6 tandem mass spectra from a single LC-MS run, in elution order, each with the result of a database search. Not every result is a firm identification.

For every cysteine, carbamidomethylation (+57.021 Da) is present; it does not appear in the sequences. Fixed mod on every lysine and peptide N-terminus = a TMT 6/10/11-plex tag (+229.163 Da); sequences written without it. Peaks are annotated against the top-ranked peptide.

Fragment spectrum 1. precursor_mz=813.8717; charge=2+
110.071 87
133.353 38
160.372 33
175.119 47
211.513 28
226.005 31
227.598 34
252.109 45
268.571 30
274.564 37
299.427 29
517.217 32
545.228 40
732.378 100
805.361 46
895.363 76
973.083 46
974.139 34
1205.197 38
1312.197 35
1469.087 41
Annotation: none made
Call: unassigned

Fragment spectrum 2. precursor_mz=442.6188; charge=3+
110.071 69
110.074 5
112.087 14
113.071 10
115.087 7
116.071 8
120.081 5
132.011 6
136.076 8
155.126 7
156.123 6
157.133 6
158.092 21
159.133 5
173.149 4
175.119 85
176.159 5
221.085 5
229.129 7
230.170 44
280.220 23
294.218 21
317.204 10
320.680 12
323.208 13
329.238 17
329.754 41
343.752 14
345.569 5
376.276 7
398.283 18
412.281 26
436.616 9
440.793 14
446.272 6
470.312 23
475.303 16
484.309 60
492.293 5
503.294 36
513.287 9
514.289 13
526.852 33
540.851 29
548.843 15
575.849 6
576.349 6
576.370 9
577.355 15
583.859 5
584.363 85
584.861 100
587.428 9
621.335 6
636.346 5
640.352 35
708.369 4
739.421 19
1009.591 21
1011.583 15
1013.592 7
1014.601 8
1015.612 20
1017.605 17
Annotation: none made
Call: no peptide assigned

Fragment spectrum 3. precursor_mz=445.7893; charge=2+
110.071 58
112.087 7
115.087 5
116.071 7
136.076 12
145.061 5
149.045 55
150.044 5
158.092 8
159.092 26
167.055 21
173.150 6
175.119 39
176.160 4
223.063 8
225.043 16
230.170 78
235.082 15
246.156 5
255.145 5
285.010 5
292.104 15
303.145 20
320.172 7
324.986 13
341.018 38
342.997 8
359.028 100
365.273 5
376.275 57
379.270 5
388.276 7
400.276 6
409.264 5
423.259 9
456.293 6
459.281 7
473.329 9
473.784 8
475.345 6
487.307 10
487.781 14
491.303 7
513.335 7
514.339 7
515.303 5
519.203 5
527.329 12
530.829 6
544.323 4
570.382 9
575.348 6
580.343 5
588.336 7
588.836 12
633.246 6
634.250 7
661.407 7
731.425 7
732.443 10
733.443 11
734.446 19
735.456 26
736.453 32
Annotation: none made
Call: no confident match

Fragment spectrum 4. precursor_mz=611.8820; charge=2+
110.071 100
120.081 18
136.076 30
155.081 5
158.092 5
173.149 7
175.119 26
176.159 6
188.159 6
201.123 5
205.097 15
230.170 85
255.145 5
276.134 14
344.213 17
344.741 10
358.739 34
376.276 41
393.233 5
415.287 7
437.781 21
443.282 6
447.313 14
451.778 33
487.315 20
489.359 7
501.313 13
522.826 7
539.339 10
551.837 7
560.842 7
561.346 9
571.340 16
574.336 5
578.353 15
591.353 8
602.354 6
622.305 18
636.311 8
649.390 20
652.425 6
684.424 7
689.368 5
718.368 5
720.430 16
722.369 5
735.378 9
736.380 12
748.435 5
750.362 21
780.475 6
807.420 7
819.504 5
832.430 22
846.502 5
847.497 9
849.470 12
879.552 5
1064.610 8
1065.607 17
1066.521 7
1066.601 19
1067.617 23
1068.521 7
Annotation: y(1) (376.276) | y(2) (447.313) | y(6) (879.552) | b(1) (344.213) | imm Y (136.076) | whole tag (230.170)
Call: NGVYLAK
Estimated confidence: very low
Other contenders: NVAVYAK (very low)

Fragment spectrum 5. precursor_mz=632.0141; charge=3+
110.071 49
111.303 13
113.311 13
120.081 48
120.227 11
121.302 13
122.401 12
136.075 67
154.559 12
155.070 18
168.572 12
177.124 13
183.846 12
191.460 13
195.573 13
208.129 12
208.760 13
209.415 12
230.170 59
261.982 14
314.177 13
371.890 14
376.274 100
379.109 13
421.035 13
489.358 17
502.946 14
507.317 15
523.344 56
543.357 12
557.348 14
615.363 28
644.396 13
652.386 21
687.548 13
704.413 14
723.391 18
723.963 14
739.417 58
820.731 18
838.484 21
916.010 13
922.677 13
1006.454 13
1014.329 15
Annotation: none made
Call: no reliable match

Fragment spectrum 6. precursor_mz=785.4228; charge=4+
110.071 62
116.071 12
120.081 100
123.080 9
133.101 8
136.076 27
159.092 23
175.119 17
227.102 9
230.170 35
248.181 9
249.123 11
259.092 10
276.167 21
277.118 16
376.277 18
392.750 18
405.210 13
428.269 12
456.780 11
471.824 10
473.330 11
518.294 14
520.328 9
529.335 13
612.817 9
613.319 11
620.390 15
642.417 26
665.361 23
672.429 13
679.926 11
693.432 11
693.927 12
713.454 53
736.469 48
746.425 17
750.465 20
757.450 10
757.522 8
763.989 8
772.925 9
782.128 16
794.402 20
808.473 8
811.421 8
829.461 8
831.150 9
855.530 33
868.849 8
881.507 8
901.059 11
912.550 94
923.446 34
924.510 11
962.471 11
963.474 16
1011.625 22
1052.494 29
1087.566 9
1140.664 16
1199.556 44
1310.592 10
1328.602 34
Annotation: none made
Call: unidentified

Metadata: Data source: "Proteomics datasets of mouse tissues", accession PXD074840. Taxon: Mus musculus. Tissue lysis in RIPA, acetone precipitation, trypsin digestion, TMT11plex labelling, ZIC-HILIC glycopeptide enrichment; Vanquish Neo nanoLC, Orbitrap Exploris 240, DDA stepped HCD. Experimental condition: strain: C57BL/6N; sex: male and female mixed in TMT set. The digestion used trypsin. Mass spectrometer Orbitrap Exploris 240, fragmentation HCD.